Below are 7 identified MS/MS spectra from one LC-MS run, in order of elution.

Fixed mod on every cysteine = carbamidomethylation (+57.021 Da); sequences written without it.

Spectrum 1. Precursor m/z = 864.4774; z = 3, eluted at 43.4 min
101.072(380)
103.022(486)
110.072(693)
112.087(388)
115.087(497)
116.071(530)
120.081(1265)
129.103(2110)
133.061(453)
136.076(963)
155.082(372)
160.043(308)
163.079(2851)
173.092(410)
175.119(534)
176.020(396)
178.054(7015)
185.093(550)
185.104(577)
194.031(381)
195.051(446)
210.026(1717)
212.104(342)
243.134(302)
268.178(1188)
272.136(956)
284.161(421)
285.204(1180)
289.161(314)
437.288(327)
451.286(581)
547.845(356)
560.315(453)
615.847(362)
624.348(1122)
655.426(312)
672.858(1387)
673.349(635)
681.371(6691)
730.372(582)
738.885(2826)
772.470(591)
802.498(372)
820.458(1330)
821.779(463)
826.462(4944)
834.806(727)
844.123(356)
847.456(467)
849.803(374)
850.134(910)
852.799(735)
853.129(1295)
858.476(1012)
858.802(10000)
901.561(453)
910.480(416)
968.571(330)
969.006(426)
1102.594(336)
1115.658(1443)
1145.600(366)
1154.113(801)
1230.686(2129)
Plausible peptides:
1) KRGSLIFVVDDTGSMGRVITAVRN	0.90
PTMs: none
Bonds covered: 12 of 23
Residues whose order the peaks leave open: G3-I6, V9-D10, T12-R17, V18-I19, T20-A21
Explained peaks:
101.072(380) = ?
103.022(486) = ?
110.072(693) = ?
112.087(388) = Imm-R-NH3
115.087(497) = ?
116.071(530) = ?
120.081(1265) = Imm-F
129.103(2110) = ?
133.061(453) = y1
136.076(963) = ?
155.082(372) = internal TA-H2O
160.043(308) = ?
163.079(2851) = ?
173.092(410) = internal TA
175.119(534) = ?
176.020(396) = ?
178.054(7015) = ?
185.093(550) = ?
185.104(577) = ?
194.031(381) = ?
195.051(446) = ?
210.026(1717) = ?
212.104(342) = ?
243.134(302) = ?
268.178(1188) = b2-NH3
272.136(956) = y2-NH3
284.161(421) = ?
285.204(1180) = b2
289.161(314) = y2
437.288(327) = ?
451.286(581) = b8^2
547.845(356) = ?
560.315(453) = y5
615.847(362) = b11^2
624.348(1122) = ?
655.426(312) = b6
672.858(1387) = y13-NH3^2
673.349(635) = ?
681.371(6691) = y13^2
730.372(582) = y14-NH3^2
738.885(2826) = y14^2
772.470(591) = y7
802.498(372) = b7
820.458(1330) = ?
821.779(463) = y23^3
826.462(4944) = ?
834.806(727) = ?
844.123(356) = ?
847.456(467) = ?
849.803(374) = ?
850.134(910) = ?
852.799(735) = ?
853.129(1295) = ?
858.476(1012) = prec-H2O^3
858.802(10000) = prec-NH3^3
901.561(453) = b8
910.480(416) = b17^2
968.571(330) = y9-NH3
969.006(426) = y18^2
1102.594(336) = b21^2
1115.658(1443) = b10
1145.600(366) = y22-NH3^2
1154.113(801) = y22^2
1230.686(2129) = b11

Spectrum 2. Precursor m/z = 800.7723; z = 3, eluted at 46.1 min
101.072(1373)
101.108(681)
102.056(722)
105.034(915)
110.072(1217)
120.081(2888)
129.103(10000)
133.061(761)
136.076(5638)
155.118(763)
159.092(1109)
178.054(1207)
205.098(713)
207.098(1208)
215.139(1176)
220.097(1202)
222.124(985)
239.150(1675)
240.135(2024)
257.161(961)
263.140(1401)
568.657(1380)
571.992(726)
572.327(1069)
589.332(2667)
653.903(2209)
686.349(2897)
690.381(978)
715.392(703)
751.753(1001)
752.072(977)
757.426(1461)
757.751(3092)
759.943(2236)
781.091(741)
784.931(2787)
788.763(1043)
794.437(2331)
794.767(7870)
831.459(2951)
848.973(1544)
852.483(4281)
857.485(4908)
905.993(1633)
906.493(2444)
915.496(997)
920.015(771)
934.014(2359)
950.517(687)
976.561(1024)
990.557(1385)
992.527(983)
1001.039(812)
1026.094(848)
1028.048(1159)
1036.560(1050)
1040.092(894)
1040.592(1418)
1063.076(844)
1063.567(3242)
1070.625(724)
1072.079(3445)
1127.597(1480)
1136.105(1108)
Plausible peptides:
1) KQAATADALARLRSDLETRLAE picked at isotope +1	0.90
PTMs: none
Bonds covered: 8 of 21
Residues whose order the peaks leave open: A6-D7, A8-D15, L16-E17, T18-E22
Explained peaks:
101.072(1373) = Imm-Q
101.108(681) = a1
102.056(722) = Imm-E
105.034(915) = ?
110.072(1217) = ?
120.081(2888) = ?
129.103(10000) = ?
133.061(761) = ?
136.076(5638) = ?
155.118(763) = ?
159.092(1109) = ?
178.054(1207) = ?
205.098(713) = ?
207.098(1208) = ?
215.139(1176) = ?
220.097(1202) = ?
222.124(985) = ?
239.150(1675) = b2-H2O
240.135(2024) = b2-NH3
257.161(961) = b2
263.140(1401) = ?
568.657(1380) = ?
571.992(726) = ?
572.327(1069) = ?
589.332(2667) = y5
653.903(2209) = ?
686.349(2897) = b7
690.381(978) = ?
715.392(703) = ?
751.753(1001) = ?
752.072(977) = ?
757.426(1461) = ?
757.751(3092) = ?
759.943(2236) = ?
781.091(741) = ?
784.931(2787) = b15^2
788.763(1043) = ?
794.437(2331) = prec-H2O^3
794.767(7870) = prec-NH3^3
831.459(2951) = y7
848.973(1544) = y15-NH3^2
852.483(4281) = ?
857.485(4908) = y15^2
905.993(1633) = b17^2
906.493(2444) = y16-NH3^2
915.496(997) = ?
920.015(771) = ?
934.014(2359) = ?
950.517(687) = y17^2
976.561(1024) = ?
990.557(1385) = ?
992.527(983) = y18-NH3^2
1001.039(812) = y18^2
1026.094(848) = ?
1028.048(1159) = y19-NH3^2
1036.560(1050) = y19^2
1040.092(894) = ?
1040.592(1418) = ?
1063.076(844) = y20-H2O^2
1063.567(3242) = y20-NH3^2
1070.625(724) = ?
1072.079(3445) = y20^2
1127.597(1480) = y21-NH3^2
1136.105(1108) = y21^2

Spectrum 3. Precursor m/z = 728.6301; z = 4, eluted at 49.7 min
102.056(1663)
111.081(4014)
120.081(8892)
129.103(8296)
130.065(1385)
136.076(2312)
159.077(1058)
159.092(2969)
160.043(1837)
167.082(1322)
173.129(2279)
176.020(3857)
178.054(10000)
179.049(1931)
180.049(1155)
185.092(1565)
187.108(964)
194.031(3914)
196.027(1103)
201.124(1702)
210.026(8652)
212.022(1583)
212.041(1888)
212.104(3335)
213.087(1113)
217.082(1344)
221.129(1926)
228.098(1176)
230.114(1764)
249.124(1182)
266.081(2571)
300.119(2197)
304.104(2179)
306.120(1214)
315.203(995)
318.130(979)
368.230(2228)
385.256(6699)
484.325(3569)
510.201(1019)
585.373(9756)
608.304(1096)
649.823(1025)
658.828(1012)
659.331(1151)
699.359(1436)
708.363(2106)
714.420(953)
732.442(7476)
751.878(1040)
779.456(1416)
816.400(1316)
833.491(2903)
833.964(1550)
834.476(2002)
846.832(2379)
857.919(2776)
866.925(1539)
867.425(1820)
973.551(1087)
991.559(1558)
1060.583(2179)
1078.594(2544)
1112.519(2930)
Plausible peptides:
1) KLDTQKGEWETVSETVSGTTFTVPRL picked at isotope +2	0.99
PTMs: none
Bonds covered: 15 of 25
Residues whose order the peaks leave open: K1-K6, G7-E10, P24-L26
Explained peaks:
102.056(1663) = Imm-E
111.081(4014) = ?
120.081(8892) = Imm-F
129.103(8296) = ?
130.065(1385) = ?
136.076(2312) = ?
159.077(1058) = internal GT
159.092(2969) = Imm-W
160.043(1837) = ?
167.082(1322) = ?
173.129(2279) = internal TV-CO
176.020(3857) = ?
178.054(10000) = ?
179.049(1931) = ?
180.049(1155) = ?
185.092(1565) = ?
187.108(964) = internal VS
194.031(3914) = ?
196.027(1103) = ?
201.124(1702) = internal TV
210.026(8652) = ?
212.022(1583) = ?
212.041(1888) = ?
212.104(3335) = internal TQ-H2O
213.087(1113) = ?
217.082(1344) = internal DT
221.129(1926) = internal TF-CO
228.098(1176) = ?
230.114(1764) = internal TQ
249.124(1182) = internal TF
266.081(2571) = ?
300.119(2197) = internal SET-H2O
304.104(2179) = ?
306.120(1214) = ?
315.203(995) = ?
318.130(979) = internal SET
368.230(2228) = y3-NH3
385.256(6699) = y3
484.325(3569) = y4
510.201(1019) = ?
585.373(9756) = y5
608.304(1096) = b10^2
649.823(1025) = b11-H2O^2
658.828(1012) = b11^2
659.331(1151) = b18^3
699.359(1436) = b12-H2O^2
708.363(2106) = b12^2
714.420(953) = b6
732.442(7476) = y6
751.878(1040) = b13^2
779.456(1416) = ?
816.400(1316) = b14^2
833.491(2903) = y7
833.964(1550) = ?
834.476(2002) = ?
846.832(2379) = ?
857.919(2776) = b15-H2O^2
866.925(1539) = b15^2
867.425(1820) = b15^2+i
973.551(1087) = y9-H2O
991.559(1558) = y9
1060.583(2179) = y10-H2O
1078.594(2544) = y10
1112.519(2930) = ?

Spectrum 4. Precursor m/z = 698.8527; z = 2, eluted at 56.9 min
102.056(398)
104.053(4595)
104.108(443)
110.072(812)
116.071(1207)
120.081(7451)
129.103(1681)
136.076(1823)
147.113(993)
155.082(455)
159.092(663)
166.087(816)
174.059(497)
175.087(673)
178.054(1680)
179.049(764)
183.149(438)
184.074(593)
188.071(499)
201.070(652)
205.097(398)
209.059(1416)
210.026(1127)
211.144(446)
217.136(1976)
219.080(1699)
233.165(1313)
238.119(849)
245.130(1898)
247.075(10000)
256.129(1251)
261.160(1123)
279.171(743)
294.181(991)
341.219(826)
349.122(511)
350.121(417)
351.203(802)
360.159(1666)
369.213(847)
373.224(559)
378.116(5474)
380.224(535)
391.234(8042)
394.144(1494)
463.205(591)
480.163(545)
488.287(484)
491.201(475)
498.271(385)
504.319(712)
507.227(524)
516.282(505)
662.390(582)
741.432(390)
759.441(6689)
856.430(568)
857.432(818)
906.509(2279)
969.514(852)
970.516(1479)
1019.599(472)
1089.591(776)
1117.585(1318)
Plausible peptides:
1) MDMLFPGTLPFK	0.99
PTMs: none
Bonds covered: 9 of 11
Residues whose order the peaks leave open: M1-D2, G7-T8
Explained peaks:
102.056(398) = ?
104.053(4595) = Imm-M
104.108(443) = ?
110.072(812) = ?
116.071(1207) = ?
120.081(7451) = Imm-F
129.103(1681) = y1-H2O
136.076(1823) = ?
147.113(993) = y1
155.082(455) = internal PG
159.092(663) = ?
166.087(816) = ?
174.059(497) = ?
175.087(673) = ?
178.054(1680) = ?
179.049(764) = ?
183.149(438) = internal LP-CO
184.074(593) = ?
188.071(499) = ?
201.070(652) = ?
205.097(398) = ?
209.059(1416) = ?
210.026(1127) = ?
211.144(446) = internal LP
217.136(1976) = internal ML-CO
219.080(1699) = a2
233.165(1313) = internal LF-CO
238.119(849) = internal PGT-H2O
245.130(1898) = internal ML
247.075(10000) = b2
256.129(1251) = internal PGT
261.160(1123) = internal LF
279.171(743) = ?
294.181(991) = y2
341.219(826) = ?
349.122(511) = ?
350.121(417) = a3
351.203(802) = ?
360.159(1666) = internal DML
369.213(847) = internal PGTL
373.224(559) = y3-H2O
378.116(5474) = b3
380.224(535) = y7^2
391.234(8042) = y3
394.144(1494) = ?
463.205(591) = a4
480.163(545) = ?
488.287(484) = ?
491.201(475) = b4
498.271(385) = ?
504.319(712) = y4
507.227(524) = internal DMLF
516.282(505) = ?
662.390(582) = y6
741.432(390) = y7-H2O
759.441(6689) = y7
856.430(568) = ?
857.432(818) = ?
906.509(2279) = y8
969.514(852) = ?
970.516(1479) = ?
1019.599(472) = y9
1089.591(776) = ?
1117.585(1318) = ?

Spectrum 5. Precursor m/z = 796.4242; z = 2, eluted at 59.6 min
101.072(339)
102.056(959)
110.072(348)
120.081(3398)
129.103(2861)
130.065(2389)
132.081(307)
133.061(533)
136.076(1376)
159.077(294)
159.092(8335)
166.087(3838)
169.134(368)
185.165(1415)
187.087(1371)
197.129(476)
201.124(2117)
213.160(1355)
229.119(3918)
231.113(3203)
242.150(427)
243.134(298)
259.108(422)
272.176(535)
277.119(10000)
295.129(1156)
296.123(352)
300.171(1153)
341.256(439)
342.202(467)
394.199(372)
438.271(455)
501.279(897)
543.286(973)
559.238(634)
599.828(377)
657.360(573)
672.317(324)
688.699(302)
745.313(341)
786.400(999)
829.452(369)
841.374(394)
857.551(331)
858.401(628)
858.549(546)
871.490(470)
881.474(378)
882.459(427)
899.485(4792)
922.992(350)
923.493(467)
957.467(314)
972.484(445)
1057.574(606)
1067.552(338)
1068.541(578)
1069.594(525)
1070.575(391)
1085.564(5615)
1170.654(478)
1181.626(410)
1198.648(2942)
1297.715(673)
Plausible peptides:
1) KVLNSDELWLVEF	0.99
PTMs: none
Bonds covered: 8 of 12
Residues whose order the peaks leave open: K1-L3, N4-D6
Explained peaks:
101.072(339) = ?
102.056(959) = Imm-E
110.072(348) = ?
120.081(3398) = Imm-F
129.103(2861) = ?
130.065(2389) = ?
132.081(307) = ?
133.061(533) = ?
136.076(1376) = ?
159.077(294) = ?
159.092(8335) = Imm-W
166.087(3838) = y1
169.134(368) = ?
185.165(1415) = internal VL-CO
187.087(1371) = ?
197.129(476) = ?
201.124(2117) = internal VE-CO
213.160(1355) = internal VL
229.119(3918) = internal VE
231.113(3203) = ?
242.150(427) = ?
243.134(298) = internal EL
259.108(422) = ?
272.176(535) = internal LW-CO
277.119(10000) = y2-H2O
295.129(1156) = y2
296.123(352) = ?
300.171(1153) = internal LW
341.256(439) = b3
342.202(467) = internal LVE
394.199(372) = y3
438.271(455) = b4-NH3
501.279(897) = ?
543.286(973) = b9^2
559.238(634) = ?
599.828(377) = b10^2
657.360(573) = b6
672.317(324) = ?
688.699(302) = ?
745.313(341) = ?
786.400(999) = b7
829.452(369) = ?
841.374(394) = ?
857.551(331) = ?
858.401(628) = ?
858.549(546) = ?
871.490(470) = a8
881.474(378) = b8-H2O
882.459(427) = b8-NH3
899.485(4792) = b8
922.992(350) = ?
923.493(467) = ?
957.467(314) = ?
972.484(445) = ?
1057.574(606) = a9
1067.552(338) = b9-H2O
1068.541(578) = b9-NH3
1069.594(525) = ?
1070.575(391) = ?
1085.564(5615) = b9
1170.654(478) = a10
1181.626(410) = b10-NH3
1198.648(2942) = b10
1297.715(673) = b11

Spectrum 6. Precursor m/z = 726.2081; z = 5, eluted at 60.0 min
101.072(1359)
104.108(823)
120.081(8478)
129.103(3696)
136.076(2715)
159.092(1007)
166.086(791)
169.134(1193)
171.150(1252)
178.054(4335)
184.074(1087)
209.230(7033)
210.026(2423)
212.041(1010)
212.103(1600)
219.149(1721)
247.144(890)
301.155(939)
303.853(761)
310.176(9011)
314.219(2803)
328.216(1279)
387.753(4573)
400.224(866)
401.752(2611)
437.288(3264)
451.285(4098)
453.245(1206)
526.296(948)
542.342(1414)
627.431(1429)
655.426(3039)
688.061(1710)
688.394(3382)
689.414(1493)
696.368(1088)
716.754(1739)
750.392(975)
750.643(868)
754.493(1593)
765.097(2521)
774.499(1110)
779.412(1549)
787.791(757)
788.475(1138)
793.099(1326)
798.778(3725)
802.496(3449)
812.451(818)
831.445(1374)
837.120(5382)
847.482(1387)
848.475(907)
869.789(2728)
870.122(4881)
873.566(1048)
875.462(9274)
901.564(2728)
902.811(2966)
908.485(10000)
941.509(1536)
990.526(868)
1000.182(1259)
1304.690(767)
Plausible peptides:
1) KRGSLIFVVDDTGSMGRVITAVRNHIQSIIRAN picked at isotope +3	0.90
PTMs: none
Bonds covered: 8 of 32
Residues whose order the peaks leave open: K1-L5, G13-N33
Explained peaks:
101.072(1359) = Imm-Q
104.108(823) = ?
120.081(8478) = Imm-F
129.103(3696) = ?
136.076(2715) = ?
159.092(1007) = ?
166.086(791) = ?
169.134(1193) = ?
171.150(1252) = ?
178.054(4335) = ?
184.074(1087) = ?
209.230(7033) = ?
210.026(2423) = ?
212.041(1010) = ?
212.103(1600) = ?
219.149(1721) = b6^3
247.144(890) = internal FV
301.155(939) = ?
303.853(761) = ?
310.176(9011) = ?
314.219(2803) = ?
328.216(1279) = b6^2
387.753(4573) = ?
400.224(866) = ?
401.752(2611) = b7^2
437.288(3264) = ?
451.285(4098) = b8^2
453.245(1206) = ?
526.296(948) = ?
542.342(1414) = b5
627.431(1429) = a6
655.426(3039) = b6
688.061(1710) = ?
688.394(3382) = ?
689.414(1493) = ?
696.368(1088) = ?
716.754(1739) = ?
750.392(975) = ?
750.643(868) = ?
754.493(1593) = ?
765.097(2521) = y21^3
774.499(1110) = a7
779.412(1549) = ?
787.791(757) = ?
788.475(1138) = ?
793.099(1326) = ?
798.778(3725) = y22^3
802.496(3449) = b7
812.451(818) = ?
831.445(1374) = ?
837.120(5382) = y23^3
847.482(1387) = ?
848.475(907) = ?
869.789(2728) = ?
870.122(4881) = ?
873.566(1048) = a8
875.462(9274) = y24^3
901.564(2728) = b8
902.811(2966) = ?
908.485(10000) = y25^3
941.509(1536) = y26^3
990.526(868) = y27^3
1000.182(1259) = ?
1304.690(767) = ?

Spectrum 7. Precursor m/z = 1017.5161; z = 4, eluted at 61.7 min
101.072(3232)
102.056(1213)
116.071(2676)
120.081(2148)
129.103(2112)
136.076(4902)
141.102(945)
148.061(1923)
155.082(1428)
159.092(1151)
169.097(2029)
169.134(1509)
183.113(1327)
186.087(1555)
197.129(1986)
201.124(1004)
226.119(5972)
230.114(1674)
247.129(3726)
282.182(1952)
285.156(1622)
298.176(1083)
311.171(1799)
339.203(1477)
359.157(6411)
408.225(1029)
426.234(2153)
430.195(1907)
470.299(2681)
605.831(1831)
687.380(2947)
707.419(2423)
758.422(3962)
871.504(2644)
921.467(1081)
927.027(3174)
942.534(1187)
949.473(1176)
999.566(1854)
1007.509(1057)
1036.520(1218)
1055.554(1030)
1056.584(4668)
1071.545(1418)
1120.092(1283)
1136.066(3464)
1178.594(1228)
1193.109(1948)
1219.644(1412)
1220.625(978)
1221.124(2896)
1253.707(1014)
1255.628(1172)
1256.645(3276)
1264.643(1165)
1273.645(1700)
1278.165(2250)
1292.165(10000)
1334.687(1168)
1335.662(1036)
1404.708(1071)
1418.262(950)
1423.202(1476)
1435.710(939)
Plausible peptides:
1) KRDRLSPLEDLGCVMATAGAELGSTTDYGGALARVGQVE picked at isotope +3	0.99
PTMs: only the fixed ones
Bonds covered: 19 of 38
Residues whose order the peaks leave open: K1-D10, L11-A16, T17-A18, G19-A20, L22-G23, V35-Q37
Explained peaks:
101.072(3232) = Imm-Q
102.056(1213) = Imm-E
116.071(2676) = ?
120.081(2148) = ?
129.103(2112) = ?
136.076(4902) = Imm-Y
141.102(945) = ?
148.061(1923) = y1
155.082(1428) = ?
159.092(1151) = ?
169.097(2029) = ?
169.134(1509) = ?
183.113(1327) = ?
186.087(1555) = internal GGA
197.129(1986) = ?
201.124(1004) = ?
226.119(5972) = ?
230.114(1674) = internal TAG
247.129(3726) = y2
282.182(1952) = ?
285.156(1622) = internal VGQ
298.176(1083) = internal LSP
311.171(1799) = ?
339.203(1477) = ?
359.157(6411) = ?
408.225(1029) = ?
426.234(2153) = ?
430.195(1907) = ?
470.299(2681) = ?
605.831(1831) = b10^2
687.380(2947) = y6
707.419(2423) = ?
758.422(3962) = y7
871.504(2644) = y8
921.467(1081) = b16^2
927.027(3174) = ?
942.534(1187) = y9
949.473(1176) = ?
999.566(1854) = y10
1007.509(1057) = b18^2
1036.520(1218) = ?
1055.554(1030) = ?
1056.584(4668) = y11
1071.545(1418) = b20^2
1120.092(1283) = ?
1136.066(3464) = b21^2
1178.594(1228) = b34^3
1193.109(1948) = ?
1219.644(1412) = y12
1220.625(978) = ?
1221.124(2896) = b23^2
1253.707(1014) = ?
1255.628(1172) = b24-H2O^2
1256.645(3276) = ?
1264.643(1165) = b24^2
1273.645(1700) = ?
1278.165(2250) = ?
1292.165(10000) = ?
1334.687(1168) = y13
1335.662(1036) = ?
1404.708(1071) = ?
1418.262(950) = ?
1423.202(1476) = b27^2
1435.710(939) = y14

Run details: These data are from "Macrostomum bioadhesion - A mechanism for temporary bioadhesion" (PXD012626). Sample species: Macrostomum lignano. Footprint, tail tissue or PNA pull-down proteins reduced (DTT), alkylated (iodoacetamide), digested with trypsin, chymotrypsin, V8, LysC or LysN, ZipTip C18 cleanup; nano-HPLC C18 column coupled to Q Exactive. The sample: strain: DV1; material: tail tissue; extract: deglycosylated. enzyme=Lys-N. Precursors were fragmented using HCD; instrument: Q Exactive.